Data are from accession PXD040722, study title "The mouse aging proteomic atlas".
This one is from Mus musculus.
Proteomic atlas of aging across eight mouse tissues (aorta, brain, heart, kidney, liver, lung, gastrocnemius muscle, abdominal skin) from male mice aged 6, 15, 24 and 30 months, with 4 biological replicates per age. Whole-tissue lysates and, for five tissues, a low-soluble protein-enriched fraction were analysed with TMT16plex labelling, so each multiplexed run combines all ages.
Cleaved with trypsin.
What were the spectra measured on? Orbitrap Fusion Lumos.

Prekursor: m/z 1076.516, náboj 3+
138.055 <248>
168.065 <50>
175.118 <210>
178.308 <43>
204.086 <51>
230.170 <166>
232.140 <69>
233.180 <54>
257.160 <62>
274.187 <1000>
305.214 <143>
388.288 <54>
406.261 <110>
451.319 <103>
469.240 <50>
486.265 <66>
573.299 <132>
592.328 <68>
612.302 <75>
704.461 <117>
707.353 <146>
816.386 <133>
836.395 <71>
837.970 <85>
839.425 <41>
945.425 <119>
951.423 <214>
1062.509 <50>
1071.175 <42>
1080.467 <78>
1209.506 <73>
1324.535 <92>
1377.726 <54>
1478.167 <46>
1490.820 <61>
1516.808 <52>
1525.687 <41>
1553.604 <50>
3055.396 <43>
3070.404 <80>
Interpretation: [TMTpro]-TGEDEDEEDNDALLK[TMTpro]ENESPDVR
P(correct): 99%
Formula: C120[13C]14H213N31[15N]4O56; Theoretical neutral mass: 3226.5246 Da; Bonds covered: 17 of 22; Protein match: THO complex subunit 1 (Thoc1, Q8R3N6); Protein positions: 542-564; Neutral mass: 3226.526 Da; Residues the ladder does not order: G2-E3, N10-D11, A12-L13, N17-E18, P20-D21
Peak assignments: 175.118: y1 | 274.187: y2 | 486.265: y4 | 573.299: y5 | 816.386: y7 | 945.425: y8 | 1377.726: y9 | 1490.820: y10 | 837.970: y12^2 | 406.261: b1 | 592.328: b3 | 707.353: b4 | 836.395: b5 | 951.423: b6 | 1080.467: b7 | 1209.506: b8 | 1324.535: b9 | 1553.604: b11 | 257.160: y2-NH3 | 469.240: y4-NH3 | 305.214: cleaved tag